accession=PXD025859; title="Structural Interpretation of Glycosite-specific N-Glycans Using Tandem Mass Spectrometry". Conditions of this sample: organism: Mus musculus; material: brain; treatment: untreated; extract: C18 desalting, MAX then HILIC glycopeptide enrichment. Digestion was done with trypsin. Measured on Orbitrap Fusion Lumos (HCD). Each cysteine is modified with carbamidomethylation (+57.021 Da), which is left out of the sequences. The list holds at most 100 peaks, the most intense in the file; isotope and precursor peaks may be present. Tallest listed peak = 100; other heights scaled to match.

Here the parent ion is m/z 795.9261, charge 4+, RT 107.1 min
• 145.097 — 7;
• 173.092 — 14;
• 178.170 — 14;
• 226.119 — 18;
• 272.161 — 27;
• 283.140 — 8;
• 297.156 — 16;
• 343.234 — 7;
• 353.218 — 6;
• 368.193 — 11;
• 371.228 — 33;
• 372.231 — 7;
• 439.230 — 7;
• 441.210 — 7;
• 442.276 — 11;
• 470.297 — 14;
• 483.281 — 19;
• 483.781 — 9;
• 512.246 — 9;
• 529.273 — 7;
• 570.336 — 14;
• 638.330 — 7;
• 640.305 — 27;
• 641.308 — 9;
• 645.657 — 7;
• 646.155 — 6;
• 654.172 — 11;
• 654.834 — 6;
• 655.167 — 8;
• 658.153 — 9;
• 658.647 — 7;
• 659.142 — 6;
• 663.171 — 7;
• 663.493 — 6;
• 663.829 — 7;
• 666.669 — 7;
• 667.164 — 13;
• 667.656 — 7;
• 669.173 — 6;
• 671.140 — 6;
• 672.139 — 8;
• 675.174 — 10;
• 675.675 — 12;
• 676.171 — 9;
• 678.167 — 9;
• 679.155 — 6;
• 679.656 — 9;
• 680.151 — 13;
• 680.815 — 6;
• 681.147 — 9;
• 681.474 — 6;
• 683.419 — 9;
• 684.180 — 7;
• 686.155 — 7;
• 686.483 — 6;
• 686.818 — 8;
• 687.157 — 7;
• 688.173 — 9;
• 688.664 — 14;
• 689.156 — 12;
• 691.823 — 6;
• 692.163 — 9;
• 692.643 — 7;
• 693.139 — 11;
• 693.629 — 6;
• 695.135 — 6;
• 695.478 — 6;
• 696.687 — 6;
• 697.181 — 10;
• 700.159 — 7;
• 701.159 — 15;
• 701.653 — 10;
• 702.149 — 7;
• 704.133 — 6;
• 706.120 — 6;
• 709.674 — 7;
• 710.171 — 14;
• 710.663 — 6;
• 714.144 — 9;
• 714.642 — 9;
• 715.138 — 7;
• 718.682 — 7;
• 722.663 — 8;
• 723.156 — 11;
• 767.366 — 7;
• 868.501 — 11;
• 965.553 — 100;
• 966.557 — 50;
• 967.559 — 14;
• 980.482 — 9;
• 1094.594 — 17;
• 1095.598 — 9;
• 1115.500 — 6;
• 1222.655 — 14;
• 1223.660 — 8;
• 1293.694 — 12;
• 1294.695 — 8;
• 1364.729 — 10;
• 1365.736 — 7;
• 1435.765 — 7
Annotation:
* 442.276 = y4
* 570.336 = y5 +Q
* 683.419 = y6 +I
* 868.501 = y8 +GQ
* 965.553 = y9 +P
* 483.281 = y9²⁺
* 1094.594 = y10 +E
* 1222.655 = y11 +Q
* 1293.694 = y12 +A
* 1364.729 = y13 +A
* 1435.765 = y14 +A
* 173.092 = b2 +TA
* 272.161 = b3 +V
* 371.228 = b4 +V
* 470.297 = b5 +V
* 353.218 = b4-H2O
* 145.097 = a2
* 343.234 = a4
* 283.140 = internal-PGQ
* 297.156 = internal-AQP
* 368.193 = internal-AQPA
* 439.230 = internal-PQAAA
* 441.210 = internal-PQSQ
* 512.246 = internal-PQSQA
* 640.305 = internal-PQSQAQ
* 372.231 = b4+i
* 483.781 = y9²⁺+i
* 641.308 = internal-PQSQAQ+i
* 966.557 = y9+i
* 967.559 = y9+2i
* 1095.598 = y10+i
* 1223.660 = y11+i
* 1294.695 = y12+i
* 1365.736 = y13+i
Best candidate: TAVVVPQSQAQPATAPQAAAAQEPGQIQAPVR
Assignment confidence: 90%
Mods: none
Calculated monoisotopic mass: 3179.6687 Da
Error: +2.1 ppm
Intensity explained: 50%
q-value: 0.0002
From protein: AP2-associated protein kinase 1 (Aak1, Q3UHJ0)
Residues: 565-596
Protein's organism: Mus musculus
Precursor neutral mass: 3179.675 Da
Residues whose order the peaks leave open: T1-A2, P6-A18, G25-Q26, A29-R32